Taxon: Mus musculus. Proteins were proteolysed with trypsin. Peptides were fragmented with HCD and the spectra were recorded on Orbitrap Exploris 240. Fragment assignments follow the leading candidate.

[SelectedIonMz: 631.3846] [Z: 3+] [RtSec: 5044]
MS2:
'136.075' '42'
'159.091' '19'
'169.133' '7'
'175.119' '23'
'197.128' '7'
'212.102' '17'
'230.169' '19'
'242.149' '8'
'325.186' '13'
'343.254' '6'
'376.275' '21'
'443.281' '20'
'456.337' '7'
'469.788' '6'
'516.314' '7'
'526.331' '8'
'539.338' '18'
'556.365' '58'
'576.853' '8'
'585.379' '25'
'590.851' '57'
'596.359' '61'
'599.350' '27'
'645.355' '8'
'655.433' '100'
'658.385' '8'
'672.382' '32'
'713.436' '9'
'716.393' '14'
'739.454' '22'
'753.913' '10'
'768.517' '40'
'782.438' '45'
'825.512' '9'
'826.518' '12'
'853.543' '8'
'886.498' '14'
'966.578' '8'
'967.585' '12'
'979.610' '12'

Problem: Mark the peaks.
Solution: 376.275 = y1 +K[+229.1629], 539.338 = y2 +Y, 596.359 = y3 +G, 782.438 = y4 +W, 443.281 = b3 +[+229.1629]-AAA, 556.365 = b4 +L, 655.433 = b5 +V, 768.517 = b6 +L, 979.610 = b8-18, 242.149 = int. LQ, 136.075 = Y immonium, 159.091 = W immonium, 230.169 = cleaved tag

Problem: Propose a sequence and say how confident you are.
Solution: [+229.1629]-AAALVLQTIWGYK[+229.1629] (prob. 99%)
Probable co-eluting peptide: [+229.1629]-TK[+229.1629]YSLEYYMGLAEELVR (4+, m/z 631.60): 175.119 = y1, 516.314 = y4, 645.355 = y5, 716.393 = y6, 886.498 = y8